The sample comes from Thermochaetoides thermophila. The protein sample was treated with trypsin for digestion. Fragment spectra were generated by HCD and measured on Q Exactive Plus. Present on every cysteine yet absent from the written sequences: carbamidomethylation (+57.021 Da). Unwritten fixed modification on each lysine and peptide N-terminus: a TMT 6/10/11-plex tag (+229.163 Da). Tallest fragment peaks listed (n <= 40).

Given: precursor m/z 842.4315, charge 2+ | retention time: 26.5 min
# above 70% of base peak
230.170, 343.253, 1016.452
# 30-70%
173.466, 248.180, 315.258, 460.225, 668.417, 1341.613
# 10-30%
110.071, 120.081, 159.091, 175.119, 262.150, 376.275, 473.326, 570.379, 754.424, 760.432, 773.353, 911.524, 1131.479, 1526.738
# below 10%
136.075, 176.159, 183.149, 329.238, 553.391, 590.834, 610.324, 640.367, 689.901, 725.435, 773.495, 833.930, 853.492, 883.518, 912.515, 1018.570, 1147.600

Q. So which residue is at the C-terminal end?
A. The residue is arginine (R).

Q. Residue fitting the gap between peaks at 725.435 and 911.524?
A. Subtraction gives 186.089, which matches the residue mass of tryptophan (W) (186.079).

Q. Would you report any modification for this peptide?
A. Yes. Modification(s): deamidation on N4.

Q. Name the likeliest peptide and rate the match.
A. LPLN[+0.9840]GWPTDNNGR
Probability: 0.99
Runners-up: none in contention

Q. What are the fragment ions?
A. 1016.452 -> y9, 230.170 -> intact tag, 343.253 -> b1, 668.417 -> b4, 315.258 -> a1, 1341.613 -> y12, 460.225 -> y4, 1131.479 -> y10, 773.353 -> y7, 175.119 -> y1, 159.091 -> immonium W, 911.524 -> b6, 725.435 -> b5, 553.391 -> b3, 883.518 -> a6

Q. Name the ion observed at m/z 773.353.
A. m/z: 773.353 | Ion: y7 | Description: the last 7 residues (PTDNNGR), charge 1+

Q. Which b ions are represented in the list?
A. b1, b3, b4, b5 and b6.

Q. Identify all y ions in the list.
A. y1, y4, y7, y9, y10 and y12.

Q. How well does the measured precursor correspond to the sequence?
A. With a calculated m/z of 842.4362, the error comes to -5.6 ppm.